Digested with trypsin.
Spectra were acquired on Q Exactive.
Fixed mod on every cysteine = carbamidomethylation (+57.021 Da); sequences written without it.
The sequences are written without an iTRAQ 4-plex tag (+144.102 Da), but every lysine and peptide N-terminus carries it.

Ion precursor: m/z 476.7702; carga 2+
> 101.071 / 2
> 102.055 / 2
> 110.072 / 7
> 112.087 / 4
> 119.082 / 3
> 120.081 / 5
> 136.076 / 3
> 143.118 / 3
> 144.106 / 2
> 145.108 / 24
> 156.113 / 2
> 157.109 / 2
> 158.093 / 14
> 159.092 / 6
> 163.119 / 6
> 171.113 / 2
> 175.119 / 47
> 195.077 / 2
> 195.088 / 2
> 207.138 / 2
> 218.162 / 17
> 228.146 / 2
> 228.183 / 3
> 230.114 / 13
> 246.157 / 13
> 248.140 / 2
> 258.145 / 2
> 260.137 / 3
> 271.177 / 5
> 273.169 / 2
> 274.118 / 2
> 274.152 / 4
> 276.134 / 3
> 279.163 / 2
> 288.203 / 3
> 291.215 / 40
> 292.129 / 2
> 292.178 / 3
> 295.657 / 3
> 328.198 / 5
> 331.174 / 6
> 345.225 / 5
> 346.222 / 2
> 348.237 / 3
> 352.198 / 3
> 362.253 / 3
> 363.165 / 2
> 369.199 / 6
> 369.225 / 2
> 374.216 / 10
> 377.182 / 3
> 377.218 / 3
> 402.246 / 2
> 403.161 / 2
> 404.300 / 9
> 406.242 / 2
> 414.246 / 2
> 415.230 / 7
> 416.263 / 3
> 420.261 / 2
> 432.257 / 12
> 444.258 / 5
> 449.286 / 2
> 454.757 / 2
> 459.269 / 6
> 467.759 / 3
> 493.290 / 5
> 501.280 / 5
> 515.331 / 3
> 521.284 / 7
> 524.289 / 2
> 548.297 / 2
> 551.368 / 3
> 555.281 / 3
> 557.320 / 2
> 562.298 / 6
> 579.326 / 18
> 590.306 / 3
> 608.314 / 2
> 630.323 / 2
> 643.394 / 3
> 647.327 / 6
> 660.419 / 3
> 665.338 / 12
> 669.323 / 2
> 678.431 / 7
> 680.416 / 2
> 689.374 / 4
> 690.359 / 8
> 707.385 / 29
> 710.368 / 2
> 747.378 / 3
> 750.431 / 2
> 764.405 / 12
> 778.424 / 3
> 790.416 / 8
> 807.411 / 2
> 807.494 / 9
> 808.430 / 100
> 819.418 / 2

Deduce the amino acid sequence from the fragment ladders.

The neutral mass is 951.526 Da for the 2+ precursor at m/z 476.7702.

Series: y; read from: C-terminus; start: water plus a proton (19.018):
y1 175.119: +156.101 = R
y2 288.203: +113.084 = L/I
y3 345.225: +57.022 = G
y4 432.257: +87.032 = S
y5 579.326: +147.069 = F
y6 707.385: +128.059 = Q
End of the y ladder to MH+: 245.15 = T with the terminal +144.10

b series, read from the N-terminus, beginning at a proton (1.007):
b1 246.157: +245.150 = T with the terminal +144.10
b2 374.216: +128.059 = Q
b3 521.284: +147.068 = F
b4 608.314: +87.030 = S
b5 665.338: +57.024 = G
b6 778.424: +113.086 = L/I
Remaining mass between the last b ion and MH+ - H2O: 156.10 = R

The peptide comes out as TQFSGLR, calculated mass 951.526 Da. The ladders do not distinguish L from I.

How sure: 99%
Peak assignments:
y1+	175.119
y6+	707.385
whole tag	145.108
y5+	579.326
a1+	218.162
y1-NH3+	158.093
b1+	246.157
b5+	665.338
y4+	432.257
b2+	374.216
y6-NH3+	690.359
y4-NH3+	415.230
b3+	521.284
b5-H2O+	647.327
y5-NH3+	562.298
y3+	345.225
y3-NH3+	328.198
y2-NH3+	271.177
a3+	493.290
F immonium	120.081
y6-H2O+	689.374
R-NH3 immonium	112.087
b4-H2O+	590.306
y2+	288.203
b6+	778.424
internal-SGL	258.145
b4+	608.314
Q immonium	101.071
internal-QFS	363.165
internal-FSG	292.129
internal-FSG-H2O	274.118
a2+	346.222
y4-H2O+	414.246
a6+	750.431
y1-H2O+	157.109